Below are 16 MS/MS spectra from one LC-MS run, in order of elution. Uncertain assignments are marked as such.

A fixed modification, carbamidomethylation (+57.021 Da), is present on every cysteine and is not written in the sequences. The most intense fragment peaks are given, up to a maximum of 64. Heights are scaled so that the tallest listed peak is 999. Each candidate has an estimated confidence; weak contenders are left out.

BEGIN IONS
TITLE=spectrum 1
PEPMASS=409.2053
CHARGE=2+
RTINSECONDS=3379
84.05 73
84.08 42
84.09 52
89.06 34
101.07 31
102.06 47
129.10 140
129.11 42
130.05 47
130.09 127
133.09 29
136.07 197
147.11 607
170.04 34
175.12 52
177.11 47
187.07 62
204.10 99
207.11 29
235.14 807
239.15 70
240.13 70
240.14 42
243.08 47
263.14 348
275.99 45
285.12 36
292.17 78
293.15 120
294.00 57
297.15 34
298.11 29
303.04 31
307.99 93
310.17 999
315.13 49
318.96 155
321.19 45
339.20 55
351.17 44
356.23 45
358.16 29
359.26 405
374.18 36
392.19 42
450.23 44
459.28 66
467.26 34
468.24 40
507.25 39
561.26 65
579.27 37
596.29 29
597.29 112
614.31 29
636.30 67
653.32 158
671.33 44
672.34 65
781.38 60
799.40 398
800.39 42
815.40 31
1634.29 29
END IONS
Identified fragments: y2 204.10 | y5 561.26 | b3 356.23 | b5 614.31 | b6 671.33 | y3-H2O 315.13 | b2-H2O 239.15 | b3-NH3 339.20 | b4-H2O 467.26 | b4-NH3 468.24 | b5-NH3 597.29 | b6-H2O 653.32 | a1 101.07
Rank 1: QKVEEGQ
Estimated probability: 75%

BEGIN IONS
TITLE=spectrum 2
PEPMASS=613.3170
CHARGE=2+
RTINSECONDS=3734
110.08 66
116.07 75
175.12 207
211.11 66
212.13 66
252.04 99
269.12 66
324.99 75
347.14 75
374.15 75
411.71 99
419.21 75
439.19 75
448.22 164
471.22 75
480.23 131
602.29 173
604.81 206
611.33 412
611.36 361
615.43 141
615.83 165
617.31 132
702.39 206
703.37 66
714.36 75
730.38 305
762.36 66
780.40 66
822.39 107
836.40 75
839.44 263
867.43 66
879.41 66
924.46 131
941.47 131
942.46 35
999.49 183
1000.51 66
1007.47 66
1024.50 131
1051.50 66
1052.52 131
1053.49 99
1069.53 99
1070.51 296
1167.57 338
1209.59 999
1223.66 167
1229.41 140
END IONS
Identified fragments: nothing assigned
Rank 1: no peptide assigned

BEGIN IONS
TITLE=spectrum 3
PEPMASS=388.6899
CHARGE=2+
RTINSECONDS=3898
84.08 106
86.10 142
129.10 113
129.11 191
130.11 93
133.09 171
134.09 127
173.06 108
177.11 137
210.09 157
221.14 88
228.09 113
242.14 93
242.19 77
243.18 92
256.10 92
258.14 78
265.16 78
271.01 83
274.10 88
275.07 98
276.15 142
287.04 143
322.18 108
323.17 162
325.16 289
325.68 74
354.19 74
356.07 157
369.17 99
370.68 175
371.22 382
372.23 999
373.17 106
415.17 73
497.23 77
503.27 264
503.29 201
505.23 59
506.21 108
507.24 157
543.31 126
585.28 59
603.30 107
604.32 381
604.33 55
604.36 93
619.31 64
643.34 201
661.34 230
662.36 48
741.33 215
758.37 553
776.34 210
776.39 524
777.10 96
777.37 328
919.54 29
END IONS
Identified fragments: y2 276.15 | y4 503.27 | y5 604.33 | y6 661.34 | b3 274.10 | y2-H2O 258.14 | y3-NH3 373.17 | y6-H2O 643.34 | b4-H2O 369.17
Rank 1: DGTINEK
Estimated probability: 75%

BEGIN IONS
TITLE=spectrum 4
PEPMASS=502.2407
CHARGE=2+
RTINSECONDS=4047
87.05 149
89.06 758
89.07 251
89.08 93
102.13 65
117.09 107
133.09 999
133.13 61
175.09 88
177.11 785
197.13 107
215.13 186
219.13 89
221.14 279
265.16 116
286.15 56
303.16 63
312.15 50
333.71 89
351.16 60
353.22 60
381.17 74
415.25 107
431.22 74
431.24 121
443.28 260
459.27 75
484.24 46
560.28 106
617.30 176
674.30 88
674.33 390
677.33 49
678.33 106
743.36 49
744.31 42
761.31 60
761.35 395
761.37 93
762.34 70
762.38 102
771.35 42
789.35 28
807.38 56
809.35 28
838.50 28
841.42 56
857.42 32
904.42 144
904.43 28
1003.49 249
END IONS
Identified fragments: y3 431.24 | y4 560.28 | y5 617.30 | y6 674.33 | y7 761.35 | y2-NH3 286.15 | y7-H2O 743.36 | y8-NH3 857.42 | a2 215.13 | parent 1003.49
Rank 1: ELSGGEQQR
Estimated probability: 90%
Modifications: none | Theoretical neutral mass: 1002.4730 Da | Intensity explained: 23%

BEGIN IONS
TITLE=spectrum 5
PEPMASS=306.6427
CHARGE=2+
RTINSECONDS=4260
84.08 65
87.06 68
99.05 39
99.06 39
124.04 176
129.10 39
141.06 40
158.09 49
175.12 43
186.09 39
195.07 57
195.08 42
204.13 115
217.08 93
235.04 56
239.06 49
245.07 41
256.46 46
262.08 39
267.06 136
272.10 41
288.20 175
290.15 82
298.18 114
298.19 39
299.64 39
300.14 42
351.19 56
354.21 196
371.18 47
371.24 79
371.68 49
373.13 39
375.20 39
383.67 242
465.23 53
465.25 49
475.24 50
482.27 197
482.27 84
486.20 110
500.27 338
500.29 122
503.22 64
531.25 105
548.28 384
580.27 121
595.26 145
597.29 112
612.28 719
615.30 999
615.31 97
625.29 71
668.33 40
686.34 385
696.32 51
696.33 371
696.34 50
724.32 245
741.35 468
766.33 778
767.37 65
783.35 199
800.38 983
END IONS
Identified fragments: nothing assigned
Rank 1: unidentified

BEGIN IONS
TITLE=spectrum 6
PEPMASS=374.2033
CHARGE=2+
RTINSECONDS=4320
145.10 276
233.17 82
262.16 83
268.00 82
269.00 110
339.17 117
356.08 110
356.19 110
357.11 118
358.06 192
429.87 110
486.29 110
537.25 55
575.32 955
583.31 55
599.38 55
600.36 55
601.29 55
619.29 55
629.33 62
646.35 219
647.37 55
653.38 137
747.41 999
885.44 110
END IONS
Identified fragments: nothing assigned
Rank 1: no peptide assigned

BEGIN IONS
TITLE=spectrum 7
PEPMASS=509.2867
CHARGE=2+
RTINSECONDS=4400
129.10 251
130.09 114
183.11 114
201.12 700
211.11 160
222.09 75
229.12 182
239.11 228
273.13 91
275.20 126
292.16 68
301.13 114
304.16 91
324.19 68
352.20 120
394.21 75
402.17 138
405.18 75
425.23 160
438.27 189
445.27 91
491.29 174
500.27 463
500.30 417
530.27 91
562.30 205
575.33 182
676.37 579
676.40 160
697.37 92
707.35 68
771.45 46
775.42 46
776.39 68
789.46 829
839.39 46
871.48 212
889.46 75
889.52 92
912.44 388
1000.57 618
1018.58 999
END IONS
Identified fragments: y2 275.20 | y3 438.27 | y4 575.33 | y5 676.37 | y6 789.46 | b7 871.48 | y1-NH3 130.09 | y6-H2O 771.45 | b2-H2O 211.11 | b3-H2O 324.19 | b4-H2O 425.23 | b5-H2O 562.30 | int. ITH 352.20 | int. THY 402.17 | int. THYK 530.27
Rank 1: EVITHYKK
Estimated probability: 99%
Modifications: none | Theoretical neutral mass: 1016.5655 Da | Intensity explained: 35%

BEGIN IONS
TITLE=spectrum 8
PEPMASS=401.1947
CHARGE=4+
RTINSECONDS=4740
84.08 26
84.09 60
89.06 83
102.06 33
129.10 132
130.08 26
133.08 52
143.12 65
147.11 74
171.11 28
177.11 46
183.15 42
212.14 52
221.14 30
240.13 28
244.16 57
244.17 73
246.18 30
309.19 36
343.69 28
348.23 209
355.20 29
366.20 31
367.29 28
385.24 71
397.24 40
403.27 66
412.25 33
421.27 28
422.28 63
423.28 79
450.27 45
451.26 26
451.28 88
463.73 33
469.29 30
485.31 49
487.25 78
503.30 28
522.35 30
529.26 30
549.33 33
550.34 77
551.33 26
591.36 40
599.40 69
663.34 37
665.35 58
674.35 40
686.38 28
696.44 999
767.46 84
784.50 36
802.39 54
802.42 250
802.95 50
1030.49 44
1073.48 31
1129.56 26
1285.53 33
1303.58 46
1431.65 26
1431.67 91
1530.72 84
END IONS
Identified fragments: y1 147.11 | y2 244.17 | y4 487.25 | y6 686.38 | y6^2 343.69 | y11 1303.58 | y12 1431.67 | y13 1530.72 | b2 171.11 | b5 529.26 | y1-H2O 129.10 | y3-H2O 355.20 | y8-H2O^2 463.73 | a2 143.12 | imm. K-NH3 84.08 | imm. E 102.06
Rank 1: AVKDDEEEAKNEPK
Estimated probability: 99%
Modifications: none | Theoretical neutral mass: 1600.7580 Da | Intensity explained: 20%

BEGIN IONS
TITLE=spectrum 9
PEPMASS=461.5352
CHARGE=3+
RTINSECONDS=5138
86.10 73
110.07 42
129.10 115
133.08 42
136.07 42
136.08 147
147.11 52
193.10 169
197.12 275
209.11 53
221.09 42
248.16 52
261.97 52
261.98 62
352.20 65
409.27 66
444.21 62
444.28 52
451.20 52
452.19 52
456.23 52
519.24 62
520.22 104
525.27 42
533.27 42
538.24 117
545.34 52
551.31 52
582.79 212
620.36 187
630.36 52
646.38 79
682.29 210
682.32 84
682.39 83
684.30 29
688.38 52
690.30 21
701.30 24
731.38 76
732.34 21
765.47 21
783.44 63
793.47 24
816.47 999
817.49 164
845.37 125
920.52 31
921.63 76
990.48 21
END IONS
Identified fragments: y1 147.11 | y4 519.24 | y5 682.29 | y6 845.37 | b2 209.11 | b4 451.20 | b5 538.24 | b6 701.30 | b5-H2O 520.22 | imm. H 110.07 | imm. Y 136.08
Rank 1: HAQNSYYENEK
Estimated probability: 90%
Modifications: none | Theoretical neutral mass: 1381.5899 Da | Intensity explained: 21%

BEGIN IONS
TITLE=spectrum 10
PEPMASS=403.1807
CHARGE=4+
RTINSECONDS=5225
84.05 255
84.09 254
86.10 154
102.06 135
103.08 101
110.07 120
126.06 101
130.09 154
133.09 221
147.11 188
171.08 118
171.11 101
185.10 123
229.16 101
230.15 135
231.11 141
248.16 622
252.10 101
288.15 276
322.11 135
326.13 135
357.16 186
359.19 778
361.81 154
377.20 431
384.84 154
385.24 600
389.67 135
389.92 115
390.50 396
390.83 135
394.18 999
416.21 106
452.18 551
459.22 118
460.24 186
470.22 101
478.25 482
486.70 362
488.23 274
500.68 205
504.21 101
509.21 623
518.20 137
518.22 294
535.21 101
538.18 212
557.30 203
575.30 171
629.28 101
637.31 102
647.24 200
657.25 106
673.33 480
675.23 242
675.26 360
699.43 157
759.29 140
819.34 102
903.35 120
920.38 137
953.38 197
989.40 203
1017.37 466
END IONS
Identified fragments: y2 248.16 | y3 377.20 | y4 478.25 | y5 575.30 | y5^2 288.15 | b9^2 518.22 | y2-H2O 230.15 | y3-H2O 359.19 | y4-H2O 460.24 | y5-H2O 557.30 | y7-NH3^2 394.18 | b5-H2O 538.18 | b6-H2O 675.26 | b8-H2O 903.35 | b8-H2O^2 452.18 | b9-H2O^2 509.21 | a1 102.06 | imm. H 110.07
Rank 1: ESSDHHLDNPTETK
Estimated probability: 90%
Modifications: none | Theoretical neutral mass: 1608.7016 Da | Intensity explained: 44%

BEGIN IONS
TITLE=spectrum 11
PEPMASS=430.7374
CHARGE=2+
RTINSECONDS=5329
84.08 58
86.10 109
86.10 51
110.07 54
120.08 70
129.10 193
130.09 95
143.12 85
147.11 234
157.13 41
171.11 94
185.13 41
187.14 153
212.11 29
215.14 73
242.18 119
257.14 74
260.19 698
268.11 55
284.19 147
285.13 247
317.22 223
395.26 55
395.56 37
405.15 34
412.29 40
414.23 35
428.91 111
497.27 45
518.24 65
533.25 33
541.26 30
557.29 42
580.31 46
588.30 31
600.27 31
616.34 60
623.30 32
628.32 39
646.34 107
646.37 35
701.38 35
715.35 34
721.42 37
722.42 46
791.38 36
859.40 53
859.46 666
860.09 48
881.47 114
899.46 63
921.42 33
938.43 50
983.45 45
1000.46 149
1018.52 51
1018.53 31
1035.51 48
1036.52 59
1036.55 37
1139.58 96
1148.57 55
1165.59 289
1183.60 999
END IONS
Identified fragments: nothing assigned
Rank 1: no confident match

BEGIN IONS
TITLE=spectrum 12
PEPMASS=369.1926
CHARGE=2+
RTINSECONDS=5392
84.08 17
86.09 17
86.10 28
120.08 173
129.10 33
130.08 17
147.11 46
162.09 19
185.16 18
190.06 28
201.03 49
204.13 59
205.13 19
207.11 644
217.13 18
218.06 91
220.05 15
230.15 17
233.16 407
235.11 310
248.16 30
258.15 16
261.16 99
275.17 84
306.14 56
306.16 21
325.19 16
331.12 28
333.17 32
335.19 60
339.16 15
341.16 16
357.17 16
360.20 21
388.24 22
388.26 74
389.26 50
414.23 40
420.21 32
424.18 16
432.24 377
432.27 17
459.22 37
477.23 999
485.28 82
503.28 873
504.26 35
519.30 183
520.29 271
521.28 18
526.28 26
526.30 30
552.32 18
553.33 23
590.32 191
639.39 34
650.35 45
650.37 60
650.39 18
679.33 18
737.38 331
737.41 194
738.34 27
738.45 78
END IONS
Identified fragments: y1 147.11 | y2 248.16 | y3 335.19 | y4 432.24 | y5 503.28 | y6 650.35 | b2 235.11 | y1-H2O 129.10 | y1-NH3 130.08 | y2-H2O 230.15 | y4-H2O 414.23 | y5-H2O 485.28 | a2 207.11 | parent 737.38 | int. APST 357.17 | imm. F 120.08
Rank 1: SFAPSTK
Estimated probability: 98%
Modifications: none | Theoretical neutral mass: 736.3756 Da | Intensity explained: 46%

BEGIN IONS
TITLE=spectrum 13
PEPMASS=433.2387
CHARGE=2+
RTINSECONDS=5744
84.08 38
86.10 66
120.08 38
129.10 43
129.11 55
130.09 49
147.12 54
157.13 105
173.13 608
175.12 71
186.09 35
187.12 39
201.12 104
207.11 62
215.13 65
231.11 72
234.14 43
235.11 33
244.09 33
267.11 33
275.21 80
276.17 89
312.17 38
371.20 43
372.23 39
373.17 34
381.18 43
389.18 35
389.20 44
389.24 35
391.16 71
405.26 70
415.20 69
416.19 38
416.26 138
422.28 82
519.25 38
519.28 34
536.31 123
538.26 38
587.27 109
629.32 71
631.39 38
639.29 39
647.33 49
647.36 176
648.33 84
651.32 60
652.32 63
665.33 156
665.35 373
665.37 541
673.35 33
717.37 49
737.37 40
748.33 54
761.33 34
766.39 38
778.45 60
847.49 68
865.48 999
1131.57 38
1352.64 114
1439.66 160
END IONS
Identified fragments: y1 147.12 | y2 275.21 | y3 422.28 | y4 536.31 | y5 665.37 | y6 778.45 | b2 201.12 | y1-NH3 130.09 | y4-NH3 519.28 | y5-H2O 647.36 | y5-NH3 648.33 | a2 173.13 | parent 865.48 | imm. L/I 86.10 | imm. F 120.08
Rank 1: SIENFKK
Estimated probability: 95%
Modifications: none | Theoretical neutral mass: 864.4705 Da | Intensity explained: 49%

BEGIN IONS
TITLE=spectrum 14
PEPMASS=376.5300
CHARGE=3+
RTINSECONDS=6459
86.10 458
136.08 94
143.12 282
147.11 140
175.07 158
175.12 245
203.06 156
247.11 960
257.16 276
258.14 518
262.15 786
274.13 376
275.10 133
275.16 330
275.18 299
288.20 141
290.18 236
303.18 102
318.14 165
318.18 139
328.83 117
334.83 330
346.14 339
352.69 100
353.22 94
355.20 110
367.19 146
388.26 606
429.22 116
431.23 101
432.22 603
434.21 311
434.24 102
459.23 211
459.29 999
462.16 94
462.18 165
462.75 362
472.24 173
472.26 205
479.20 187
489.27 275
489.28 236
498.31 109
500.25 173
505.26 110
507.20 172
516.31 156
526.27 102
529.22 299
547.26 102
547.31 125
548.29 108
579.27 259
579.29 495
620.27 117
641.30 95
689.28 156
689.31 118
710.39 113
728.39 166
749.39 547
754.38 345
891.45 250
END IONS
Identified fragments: nothing assigned
Rank 1: unidentified

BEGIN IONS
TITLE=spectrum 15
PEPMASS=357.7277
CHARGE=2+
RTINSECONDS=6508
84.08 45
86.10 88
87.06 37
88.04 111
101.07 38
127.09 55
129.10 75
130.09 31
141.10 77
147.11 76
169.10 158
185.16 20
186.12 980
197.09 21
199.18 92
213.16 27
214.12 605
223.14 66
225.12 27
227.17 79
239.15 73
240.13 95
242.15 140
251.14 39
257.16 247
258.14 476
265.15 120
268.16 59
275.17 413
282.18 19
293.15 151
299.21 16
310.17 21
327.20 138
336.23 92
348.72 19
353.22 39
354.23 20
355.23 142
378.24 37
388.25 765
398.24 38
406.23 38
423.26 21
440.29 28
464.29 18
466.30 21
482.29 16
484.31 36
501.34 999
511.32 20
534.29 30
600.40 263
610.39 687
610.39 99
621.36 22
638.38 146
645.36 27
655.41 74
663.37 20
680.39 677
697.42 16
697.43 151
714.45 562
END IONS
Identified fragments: y1 147.11 | y4 388.25 | y5 501.34 | y6 600.40 | b2 214.12 | b3 327.20 | y1-H2O 129.10 | y1-NH3 130.09 | y5-NH3 484.31 | b2-NH3 197.09 | b3-NH3 310.17 | a2 186.12 | a3 299.21 | parent-H2O^2 348.72 | parent 714.45 | int. VL-CO 185.16 | int. VL 213.16 | int. LGA 242.15 | int. LGAI 355.23
Rank 1: NVLGAIK
Estimated probability: 50%

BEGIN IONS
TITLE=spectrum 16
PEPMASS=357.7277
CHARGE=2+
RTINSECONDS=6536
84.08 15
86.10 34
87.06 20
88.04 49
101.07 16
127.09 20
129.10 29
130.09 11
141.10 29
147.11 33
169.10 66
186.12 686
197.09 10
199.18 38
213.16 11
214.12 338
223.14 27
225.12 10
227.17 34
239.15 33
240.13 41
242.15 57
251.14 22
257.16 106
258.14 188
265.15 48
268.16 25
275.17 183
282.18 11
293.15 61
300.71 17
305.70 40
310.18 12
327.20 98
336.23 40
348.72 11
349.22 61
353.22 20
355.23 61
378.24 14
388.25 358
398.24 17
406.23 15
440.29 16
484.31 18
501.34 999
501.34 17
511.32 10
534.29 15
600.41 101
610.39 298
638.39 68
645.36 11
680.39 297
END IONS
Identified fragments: y1 147.11 | y4 388.25 | y5 501.34 | y6 600.41 | y6^2 300.71 | b2 214.12 | b3 327.20 | y1-H2O 129.10 | y1-NH3 130.09 | y5-NH3 484.31 | b2-NH3 197.09 | b3-NH3 310.18 | a2 186.12 | parent-H2O^2 348.72 | parent-NH3^2 349.22 | int. LGA 242.15 | int. LGAI 355.23
Rank 1: NVLGAIK
Estimated probability: 55%

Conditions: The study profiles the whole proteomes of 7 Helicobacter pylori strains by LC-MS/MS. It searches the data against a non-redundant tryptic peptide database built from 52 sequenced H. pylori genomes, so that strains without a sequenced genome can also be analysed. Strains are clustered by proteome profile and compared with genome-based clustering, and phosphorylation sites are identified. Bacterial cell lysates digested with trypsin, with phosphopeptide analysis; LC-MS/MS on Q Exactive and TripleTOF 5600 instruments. The sample: organism: Helicobacter pylori. Digestion enzyme: trypsin.